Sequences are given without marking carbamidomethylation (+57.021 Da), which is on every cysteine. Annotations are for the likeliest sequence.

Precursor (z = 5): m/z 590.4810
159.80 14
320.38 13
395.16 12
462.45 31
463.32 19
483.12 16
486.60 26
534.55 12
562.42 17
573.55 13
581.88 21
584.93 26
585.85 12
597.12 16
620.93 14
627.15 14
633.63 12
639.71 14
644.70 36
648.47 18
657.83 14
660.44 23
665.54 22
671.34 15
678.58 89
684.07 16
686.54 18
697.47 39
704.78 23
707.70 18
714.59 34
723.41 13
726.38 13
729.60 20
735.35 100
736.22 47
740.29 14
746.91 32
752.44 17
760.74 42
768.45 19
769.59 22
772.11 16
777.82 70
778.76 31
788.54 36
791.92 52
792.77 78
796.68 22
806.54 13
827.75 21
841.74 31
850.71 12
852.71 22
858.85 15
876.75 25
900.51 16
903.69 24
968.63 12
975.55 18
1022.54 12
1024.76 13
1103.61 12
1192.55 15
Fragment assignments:
- 562.42: y4
- 806.54: y6
- 1022.54: y8
- 1192.55: y10
- 665.54: y11^2
- 746.91: y12^2
- 903.69: y15^2
- 900.51: b7
- 796.68: y13^2 or b20^3
Best match: NTRNPMWNETLVYHGITDEDMQRK
Assignment confidence: confident, 99%
Mods: none
Chemical formula: C125H194N38O41S2
Calculated mass: 2947.3705 Da
Backbone bonds with an ion: 8 of 23
Order not fixed by the main ion series: N1-W7, N8-E9, T10-V12, G15-I16, T17-D18, E19-D20, M21-K24

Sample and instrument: Sample source (organism): Pogona vitticeps. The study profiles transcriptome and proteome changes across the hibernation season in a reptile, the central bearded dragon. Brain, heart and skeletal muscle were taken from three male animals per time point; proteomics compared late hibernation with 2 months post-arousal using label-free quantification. Digestion: trypsin. Instrument = Orbitrap Fusion Lumos. Low-resolution MS/MS; allow 0.5 m/z on fragment masses.